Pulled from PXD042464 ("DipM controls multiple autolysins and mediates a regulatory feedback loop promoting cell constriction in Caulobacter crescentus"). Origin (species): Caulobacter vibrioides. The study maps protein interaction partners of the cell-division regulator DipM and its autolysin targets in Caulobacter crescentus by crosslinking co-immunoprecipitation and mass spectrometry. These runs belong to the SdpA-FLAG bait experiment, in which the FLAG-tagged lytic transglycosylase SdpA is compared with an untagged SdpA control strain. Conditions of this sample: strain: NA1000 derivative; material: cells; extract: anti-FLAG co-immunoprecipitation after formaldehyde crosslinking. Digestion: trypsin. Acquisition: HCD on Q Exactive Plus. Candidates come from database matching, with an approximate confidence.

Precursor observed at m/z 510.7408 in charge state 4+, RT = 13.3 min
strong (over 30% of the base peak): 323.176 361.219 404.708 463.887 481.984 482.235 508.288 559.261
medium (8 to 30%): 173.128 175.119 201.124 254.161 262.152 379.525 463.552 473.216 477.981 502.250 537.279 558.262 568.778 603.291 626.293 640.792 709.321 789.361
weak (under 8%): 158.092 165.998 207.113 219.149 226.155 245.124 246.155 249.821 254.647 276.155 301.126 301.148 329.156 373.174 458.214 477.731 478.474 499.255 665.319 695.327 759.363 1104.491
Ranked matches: {"DPRPGEHDGRDYHFVSR": 0.99}
Chemical formula: C87H126N30O28
Calculated monoisotopic mass: 2038.9358 Da
Explained intensity: 68%
Bond coverage: 11 of 16
From protein: Guanylate kinase (gmk, Q9A7N9)
Position in protein: 47-63
Precursor neutral mass: 2038.934 Da
Stretches of unproven order: P2-E6, G9-R10
Peak labels: y1 (175.119), y2 (262.152), y3 (361.219), y4 (508.288), y4^2 (254.647), y5^2 (323.176), y6^2 (404.708), y9^2 (568.778), y9^3 (379.525), y10^2 (626.293), y11^3 (463.552), y16^4 (481.984), b7 (789.361), b10^2 (559.261), b10^3 (373.174), y1-17 (158.092), y2-17 (245.124), int(PR) (254.161), int(DGR) (329.156), int(PRPGE) (537.279), y16^4 13C (482.235)